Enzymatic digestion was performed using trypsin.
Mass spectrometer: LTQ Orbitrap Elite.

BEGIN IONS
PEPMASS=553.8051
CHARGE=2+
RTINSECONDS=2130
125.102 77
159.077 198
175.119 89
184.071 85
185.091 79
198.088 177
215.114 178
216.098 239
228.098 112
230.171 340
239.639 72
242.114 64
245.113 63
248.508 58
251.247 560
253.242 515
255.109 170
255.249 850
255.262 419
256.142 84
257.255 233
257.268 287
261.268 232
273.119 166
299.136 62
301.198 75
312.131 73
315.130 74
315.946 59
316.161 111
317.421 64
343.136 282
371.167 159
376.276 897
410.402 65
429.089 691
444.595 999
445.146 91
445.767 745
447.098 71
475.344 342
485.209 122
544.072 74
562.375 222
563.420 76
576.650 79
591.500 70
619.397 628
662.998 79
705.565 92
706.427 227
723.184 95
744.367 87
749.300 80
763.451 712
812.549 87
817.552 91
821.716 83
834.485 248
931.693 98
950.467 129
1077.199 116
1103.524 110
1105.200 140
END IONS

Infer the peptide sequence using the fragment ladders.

For precursor m/z 553.8051 and charge 2+: neutral mass 1105.596 Da.

Starting from water plus a proton (19.018), the y series reads from the C-terminus:
y1 376.276: +357.258 = K(+229.16)
y2 475.344: +99.068 = V
y3 562.375: +87.031 = S
y4 619.397: +57.022 = G
y5 706.427: +87.030 = S
y6 763.451: +57.024 = G
y7 834.485: +71.034 = A
From the end of the y ladder to the whole peptide (MH+): 272.12 = an open gap

b ladder, starting at 1.007 for a proton, read from the N-terminus:
b2 159.077: +158.070 = possibly A + S, or G + T (order not shown)
b3 216.098: +57.021 = G
b4 273.119: +57.021 = G

Result: [158.070 Da]GGAGSGSVK[TMT6plex], incomplete where a mass is shown.

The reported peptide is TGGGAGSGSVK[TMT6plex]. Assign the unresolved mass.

TG accounts for the 158.070 gap (calc. 158.069).
Whole peptide: calculated 1105.593 Da, measured 1105.596.

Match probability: 99%
Marked peaks:
m/z 376.276: y1
m/z 475.344: y2
m/z 562.375: y3
m/z 619.397: y4
m/z 706.427: y5
m/z 763.451: y6
m/z 834.485: y7
m/z 159.077: b2
m/z 216.098: b3
m/z 273.119: b4
m/z 198.088: b3-H2O
m/z 255.109: b4-H2O
m/z 230.171: cleaved tag